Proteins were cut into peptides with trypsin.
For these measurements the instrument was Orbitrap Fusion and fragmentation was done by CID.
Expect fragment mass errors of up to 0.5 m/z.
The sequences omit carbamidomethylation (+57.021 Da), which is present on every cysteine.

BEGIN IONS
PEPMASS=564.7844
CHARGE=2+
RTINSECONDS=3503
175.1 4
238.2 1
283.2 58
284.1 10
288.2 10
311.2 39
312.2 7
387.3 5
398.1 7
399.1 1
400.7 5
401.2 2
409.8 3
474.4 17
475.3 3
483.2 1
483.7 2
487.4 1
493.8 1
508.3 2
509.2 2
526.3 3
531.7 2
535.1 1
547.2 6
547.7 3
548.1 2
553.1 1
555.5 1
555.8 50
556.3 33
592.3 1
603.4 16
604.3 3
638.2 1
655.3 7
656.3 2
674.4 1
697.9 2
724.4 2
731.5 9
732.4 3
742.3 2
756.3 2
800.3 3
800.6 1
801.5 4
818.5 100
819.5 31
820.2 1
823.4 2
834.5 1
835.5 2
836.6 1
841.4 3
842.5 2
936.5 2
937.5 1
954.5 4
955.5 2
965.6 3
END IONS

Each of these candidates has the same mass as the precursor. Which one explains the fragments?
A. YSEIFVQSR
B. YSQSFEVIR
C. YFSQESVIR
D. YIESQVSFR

Select C (YFSQESVIR). For the b and y ions, the match counts are 4 for A, 8 for B, 17 for C and 5 for D.

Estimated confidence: secure
Annotation: 175.1 y1, 288.2 y2, 387.3 y3, 474.4 y4, 603.4 y5, 731.5 y6, 818.5 y7, 409.8 y7²⁺, 965.6 y8, 311.2 b2, 398.1 b3, 526.3 b4, 655.3 b5, 841.4 b7, 954.5 b8, 801.5 y7-NH3, 400.7 y7-H2O²⁺, 508.3 b4-H2O, 823.4 b7-H2O, 283.2 a2, 555.8 precursor-H2O²⁺, 399.1 b3+i, 475.3 y4+i, 604.3 y5+i, 656.3 b5+i, 732.4 y6+i, 819.5 y7+i, 955.5 b8+i